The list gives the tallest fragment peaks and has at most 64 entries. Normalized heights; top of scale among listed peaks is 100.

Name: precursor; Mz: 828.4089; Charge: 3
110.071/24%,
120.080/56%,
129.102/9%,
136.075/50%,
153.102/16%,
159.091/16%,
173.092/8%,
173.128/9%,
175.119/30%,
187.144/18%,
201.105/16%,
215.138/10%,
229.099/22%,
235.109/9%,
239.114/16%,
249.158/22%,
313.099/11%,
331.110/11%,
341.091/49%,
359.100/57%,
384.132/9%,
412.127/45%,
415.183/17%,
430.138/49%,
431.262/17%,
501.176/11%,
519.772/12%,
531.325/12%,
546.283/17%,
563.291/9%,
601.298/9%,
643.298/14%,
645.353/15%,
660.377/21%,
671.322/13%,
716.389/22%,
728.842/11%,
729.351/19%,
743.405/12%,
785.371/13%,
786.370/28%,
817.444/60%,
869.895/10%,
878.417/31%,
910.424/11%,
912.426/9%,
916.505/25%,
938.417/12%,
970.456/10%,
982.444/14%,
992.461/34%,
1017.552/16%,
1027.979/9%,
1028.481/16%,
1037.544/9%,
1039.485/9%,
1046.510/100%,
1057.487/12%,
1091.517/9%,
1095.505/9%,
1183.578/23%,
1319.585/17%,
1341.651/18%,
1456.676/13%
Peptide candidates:
- TLDRDQGPSSFDFTVTAVDGGGLK (confidence 0.99)
Elemental formula: C107H167N29O39
Calculated mass: 2482.1976 Da
Bond coverage: 14 of 23
Taxon: Homo sapiens
Neutral mass: 2482.205 Da
Order not fixed by the main ion series: T1-L2, D3-D5, P8-S9, F11-D12, G20-K24
Assigned peaks: 817.444 [y9], 120.080 [F immonium], 786.370 [b7], 916.505 [y10], 716.389 [y8], 729.351 [b6], 187.144 [a2], 431.262 [y5], 1319.585 [b12], 546.283 [y6], 1017.552 [y11], 645.353 [y7], 1057.487 [b10], 215.138 [b2], 970.456 [b9], 1039.485 [b10-H2O], 601.298 [b5], 129.102 [y1-H2O]

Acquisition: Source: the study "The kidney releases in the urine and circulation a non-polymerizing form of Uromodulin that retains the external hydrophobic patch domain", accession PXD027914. This one is from Homo sapiens. Recorded for this sample: material: urine; method: Orbitrap Exploris 480, FAIMS 3 compensation voltages, 180 min gradient. Cleaved with trypsin. Acquired with HCD fragmentation.